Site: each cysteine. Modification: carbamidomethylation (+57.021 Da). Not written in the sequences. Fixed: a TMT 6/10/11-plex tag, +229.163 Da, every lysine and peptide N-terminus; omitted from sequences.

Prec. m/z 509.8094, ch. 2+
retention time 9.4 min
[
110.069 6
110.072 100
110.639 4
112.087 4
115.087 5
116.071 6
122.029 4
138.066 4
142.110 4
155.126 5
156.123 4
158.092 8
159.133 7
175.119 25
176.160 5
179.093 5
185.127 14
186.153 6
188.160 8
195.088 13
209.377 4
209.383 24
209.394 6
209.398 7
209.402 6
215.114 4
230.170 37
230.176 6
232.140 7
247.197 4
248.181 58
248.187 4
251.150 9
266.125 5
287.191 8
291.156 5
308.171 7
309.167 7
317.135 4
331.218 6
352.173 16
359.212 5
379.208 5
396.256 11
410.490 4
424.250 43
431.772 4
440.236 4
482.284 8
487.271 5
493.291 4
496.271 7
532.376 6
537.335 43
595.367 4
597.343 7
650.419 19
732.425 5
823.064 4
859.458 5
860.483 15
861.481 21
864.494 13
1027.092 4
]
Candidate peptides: {"GHLIHGR": 0.99}
Mods: only the fixed ones
Chemical formula: C42[13C]4H76N15[15N]O10
Monoisotopic mass: 1017.6035 Da
Mass error: +0.7 ppm
Intensity explained: 52%
Backbone bonds with an ion: 6 of 6
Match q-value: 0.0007
Protein match: Acid ceramidase (ASAH1, Q13510)
Position in protein: 153-159
Species: Homo sapiens
Neutral mass: 1017.604 Da
Residues whose order the peaks leave open: none
Assignments: [(110.072, "imm(H)"), (112.087, "imm(R-NH3)"), (158.092, "y1-NH3"), (175.119, "y1"), (195.088, "int(HG)"), (215.114, "y2-NH3"), (230.170, "whole tag"), (232.140, "y2"), (251.150, "int(HL)"), (287.191, "b1"), (308.171, "int(IHG)"), (352.173, "y3-NH3"), (396.256, "a2"), (424.250, "b2"), (482.284, "y4"), (537.335, "b3"), (595.367, "y5"), (650.419, "b4"), (732.425, "y6")]

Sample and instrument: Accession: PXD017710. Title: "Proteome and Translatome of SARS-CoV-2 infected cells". The analysed material came from Homo sapiens. Sample conditions: run type: fraction series; material: cells; fraction: 5. The proteins were cleaved with trypsin. Instrument used: Q Exactive HF. Fragmentation used: HCD.